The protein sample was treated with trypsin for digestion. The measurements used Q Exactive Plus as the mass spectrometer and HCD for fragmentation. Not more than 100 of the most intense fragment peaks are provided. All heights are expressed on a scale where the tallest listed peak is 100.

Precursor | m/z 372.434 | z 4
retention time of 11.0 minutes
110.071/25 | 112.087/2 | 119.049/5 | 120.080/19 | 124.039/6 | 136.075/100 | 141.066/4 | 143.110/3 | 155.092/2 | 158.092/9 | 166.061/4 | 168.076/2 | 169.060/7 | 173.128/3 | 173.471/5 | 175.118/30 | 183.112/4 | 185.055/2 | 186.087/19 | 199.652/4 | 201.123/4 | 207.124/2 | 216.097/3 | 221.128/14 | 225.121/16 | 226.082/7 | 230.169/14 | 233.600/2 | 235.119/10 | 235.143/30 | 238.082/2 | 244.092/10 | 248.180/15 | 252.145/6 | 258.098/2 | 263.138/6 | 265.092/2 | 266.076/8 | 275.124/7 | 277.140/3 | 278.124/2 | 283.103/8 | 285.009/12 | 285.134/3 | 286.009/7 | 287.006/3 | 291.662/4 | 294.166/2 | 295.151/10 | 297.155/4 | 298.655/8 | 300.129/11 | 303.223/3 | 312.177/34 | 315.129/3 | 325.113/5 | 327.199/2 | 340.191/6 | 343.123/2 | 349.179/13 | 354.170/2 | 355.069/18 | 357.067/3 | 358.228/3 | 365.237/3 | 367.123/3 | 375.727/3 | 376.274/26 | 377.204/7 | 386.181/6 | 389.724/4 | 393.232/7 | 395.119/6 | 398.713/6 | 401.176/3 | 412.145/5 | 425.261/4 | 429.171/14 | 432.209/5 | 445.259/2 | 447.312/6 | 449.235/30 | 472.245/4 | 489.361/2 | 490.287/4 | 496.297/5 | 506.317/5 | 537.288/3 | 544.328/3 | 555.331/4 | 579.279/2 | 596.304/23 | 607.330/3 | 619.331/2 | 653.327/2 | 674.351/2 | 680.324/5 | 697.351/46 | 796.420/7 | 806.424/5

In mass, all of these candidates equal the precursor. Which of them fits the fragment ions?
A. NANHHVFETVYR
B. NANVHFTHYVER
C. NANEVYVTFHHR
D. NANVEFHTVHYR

C. The number of matched b and y ions is 3 for A, 4 for B, 13 for C and 3 for D.

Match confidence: 0.99
Ions assigned:
mz,ion
136.075,Y immonium
697.351,y5
312.177,y2
449.235,y3
235.143,internal VY-28
175.118,y1
110.071,H immonium
596.304,y4
120.080,F immonium
186.087,b2
225.121,y3(2+)
429.171,b4
349.179,y5(2+)
300.129,b3
244.092,internal NE
295.151,y2-17
158.092,a2
298.655,y4(2+)
283.103,b3-17
226.082,internal NE-18
275.124,internal HH
796.420,y6
169.060,b2-17
263.138,internal VY
386.181,internal TFH
398.713,y6(2+)
432.209,y3-17
412.145,b4-17
680.324,y5-17
183.112,internal VT-18
201.123,internal VT
173.128,internal VT-28
285.134,internal FH
216.097,internal NE-28
401.176,a4
315.129,internal ANE
294.166,y2-18
168.076,b2-18
112.087,R-17 immonium
579.279,y4-17